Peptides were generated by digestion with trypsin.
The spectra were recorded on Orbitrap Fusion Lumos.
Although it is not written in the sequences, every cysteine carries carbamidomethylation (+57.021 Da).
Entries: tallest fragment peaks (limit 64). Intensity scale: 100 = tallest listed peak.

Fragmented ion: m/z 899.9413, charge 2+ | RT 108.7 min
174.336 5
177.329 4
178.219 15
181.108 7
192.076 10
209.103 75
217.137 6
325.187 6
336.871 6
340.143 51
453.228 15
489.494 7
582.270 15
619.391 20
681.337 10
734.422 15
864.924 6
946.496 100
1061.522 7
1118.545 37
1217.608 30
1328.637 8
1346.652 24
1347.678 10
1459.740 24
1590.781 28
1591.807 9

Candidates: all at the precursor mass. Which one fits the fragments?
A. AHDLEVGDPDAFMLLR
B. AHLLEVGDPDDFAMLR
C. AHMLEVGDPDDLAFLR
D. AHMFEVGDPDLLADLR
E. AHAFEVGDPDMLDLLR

Chosen: C (AHMLEVGDPDDLAFLR). In terms of matched b and y ions, the counts are 2 for A, 2 for B, 14 for C, 4 for D and 2 for E.

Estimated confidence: 0.99
Ion assignments: 619.391 -> y5+, 734.422 -> y6+, 946.496 -> y8+, 1061.522 -> y9+, 1118.545 -> y10+, 1217.608 -> y11+, 1346.652 -> y12+, 1459.740 -> y13+, 1590.781 -> y14+, 209.103 -> b2+, 340.143 -> b3+, 453.228 -> b4+, 582.270 -> b5+, 681.337 -> b6+, 1328.637 -> y12-H2O+, 181.108 -> a2+